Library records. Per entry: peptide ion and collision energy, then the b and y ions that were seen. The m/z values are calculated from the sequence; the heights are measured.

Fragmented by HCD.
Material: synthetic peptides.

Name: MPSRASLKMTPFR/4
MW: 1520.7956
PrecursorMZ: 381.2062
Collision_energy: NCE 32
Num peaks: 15
175.119 34 y1
210.124 18 y3++
260.648 2 y4++
322.187 16 y2
419.240 100 y3
431.908 1 y11+++
436.245 13 b8++
464.259 9 y12+++
520.288 51 y4
647.358 9 y11++
651.328 64 y5
743.387 1 b7
779.423 6 y6
871.482 1 b8
892.507 1 y7

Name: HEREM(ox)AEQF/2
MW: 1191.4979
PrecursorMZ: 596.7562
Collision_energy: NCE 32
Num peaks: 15
166.086 28 y1
267.109 19 b2
294.145 21 y2
350.148 16 b5++
385.666 19 b6++
423.210 10 b3
450.187 87 b7++
514.217 100 b8++
552.253 11 b4
699.288 9 b5
770.325 14 b6
899.368 80 b7
926.404 10 y7
1027.426 14 b8
1055.446 14 y8

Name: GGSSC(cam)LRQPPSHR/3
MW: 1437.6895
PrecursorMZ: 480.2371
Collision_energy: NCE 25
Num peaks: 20
115.050 15 b2
175.119 22 y1
202.082 9 b3
297.161 50 y5++
399.210 5 y3
423.698 21 b8++
439.241 29 y7++
472.224 11 b9++
495.783 38 y8++
496.263 48 y4
520.751 10 b10++
575.799 76 y9++
593.315 47 y5
619.315 100 y10++
632.796 10 b12++
662.831 57 y11++
691.341 7 y12++
718.330 6 b7
721.374 7 y6
846.389 18 b8

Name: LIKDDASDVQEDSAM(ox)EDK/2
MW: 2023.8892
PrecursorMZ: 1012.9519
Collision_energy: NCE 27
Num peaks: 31
147.113 9 y1
227.175 7 b2
262.140 16 y2
391.182 4 y3
470.297 15 b4
538.218 10 y4
585.324 16 b5
609.255 6 y5
656.361 19 b6
696.287 27 y6
743.393 10 b7
811.314 17 y7
858.420 28 b8
899.868 100 y16++
939.899 8 b17++
940.356 21 y8
956.410 12 y17++
957.489 22 b9
1068.415 24 y9
1085.547 11 b10
1167.483 20 y10
1214.590 11 b11
1282.510 17 y11
1329.617 14 b12
1369.542 28 y12
1440.579 19 y13
1487.686 5 b14
1555.606 11 y14
1670.633 23 y15
1763.764 5 b16
1798.728 10 y16

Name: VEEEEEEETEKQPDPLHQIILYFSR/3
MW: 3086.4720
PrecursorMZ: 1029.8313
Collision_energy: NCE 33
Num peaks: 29
175.119 19 y1
229.118 100 b2
262.151 11 y2
358.161 42 b3
409.219 17 y3
487.203 19 b4
572.283 36 y4
588.830 76 y9++
616.246 11 b5
685.367 49 y5
693.898 81 y11++
745.289 11 b6
798.451 66 y6
799.938 44 y13++
911.535 67 y7
928.015 21 y15++
992.536 10 y16++
1003.374 14 b8
1039.594 91 y8
1043.060 20 y17++
1107.581 14 y18++
1172.103 11 y19++
1176.652 44 y9
1236.624 9 y20++
1301.145 9 y21++
1386.789 72 y11
1489.618 11 b12
1598.869 46 y13
1701.697 10 b14

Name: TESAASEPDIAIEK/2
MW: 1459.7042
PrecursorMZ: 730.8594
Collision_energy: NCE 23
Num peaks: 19
147.113 10 y1
231.098 72 b2
276.155 15 y2
318.130 24 b3
389.167 20 b4
389.239 5 y3
460.204 27 b5
460.277 9 y4
536.780 6 y10++
547.236 9 b6
615.814 25 y12++
676.278 18 b7
680.336 11 y13++
785.440 100 y7
914.483 33 y8
1001.515 91 y9
1072.552 52 y10
1143.589 17 y11
1230.621 55 y12

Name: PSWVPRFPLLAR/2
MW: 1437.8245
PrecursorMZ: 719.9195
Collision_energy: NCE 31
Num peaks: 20
175.119 100 y1
185.092 15 b2
246.156 7 y2
359.240 6 y3
371.171 55 b3
470.240 23 b4
485.303 22 y8++
540.803 5 b9++
569.377 8 y5
597.345 6 b10++
627.877 7 y10++
632.864 7 b11++
671.393 13 y11++
716.445 15 y6
723.394 7 b6
870.462 5 b7
969.599 14 y8
1080.599 12 b9
1193.683 10 b10
1264.720 38 b11

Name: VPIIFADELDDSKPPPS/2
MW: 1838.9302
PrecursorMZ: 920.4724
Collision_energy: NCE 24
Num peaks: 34
197.128 9 b2
203.103 4 y2
300.155 14 y3
310.213 18 b3
397.208 100 y4
423.297 20 b4
525.303 6 y5
570.365 12 b5
612.335 10 y6
641.402 10 b6
709.328 1 y13++
727.362 6 y7
756.429 7 b7
765.870 3 y14++
770.898 3 b14++
819.425 5 b15++
822.412 1 y15++
842.389 12 y8
867.951 1 b16++
870.938 15 y16++
885.472 9 b8
955.473 8 y9
998.556 8 b9
1084.516 6 y10
1113.583 5 b10
1199.543 12 y11
1228.610 7 b11
1270.580 13 y12
1315.642 5 b12
1417.648 16 y13
1443.737 19 b13
1530.732 6 y14
1540.789 2 b14
1643.816 2 y15